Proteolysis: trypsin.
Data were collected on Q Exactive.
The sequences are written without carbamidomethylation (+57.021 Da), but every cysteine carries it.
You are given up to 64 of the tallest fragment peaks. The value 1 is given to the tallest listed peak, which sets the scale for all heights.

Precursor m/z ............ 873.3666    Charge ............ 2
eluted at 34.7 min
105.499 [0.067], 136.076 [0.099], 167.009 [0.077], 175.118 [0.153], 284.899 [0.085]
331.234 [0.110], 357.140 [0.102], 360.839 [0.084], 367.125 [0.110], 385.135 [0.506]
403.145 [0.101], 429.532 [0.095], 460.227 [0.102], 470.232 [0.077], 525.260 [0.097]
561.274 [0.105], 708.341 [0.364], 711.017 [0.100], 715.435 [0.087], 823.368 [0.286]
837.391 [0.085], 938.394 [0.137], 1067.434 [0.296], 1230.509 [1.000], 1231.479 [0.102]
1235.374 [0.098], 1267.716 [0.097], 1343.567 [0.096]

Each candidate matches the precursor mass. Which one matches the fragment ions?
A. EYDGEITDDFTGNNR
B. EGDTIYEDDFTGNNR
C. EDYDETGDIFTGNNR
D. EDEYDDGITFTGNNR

B, which is EGDTIYEDDFTGNNR.

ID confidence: 0.99
Matched peaks: 175.12 [y1+], 460.23 [y4+], 561.27 [y5+], 708.34 [y6+], 823.37 [y7+], 938.39 [y8+], 1067.43 [y9+], 1230.51 [y10+], 403.15 [b4+], 385.14 [b4-H2O+], 136.08 [imm(Y)]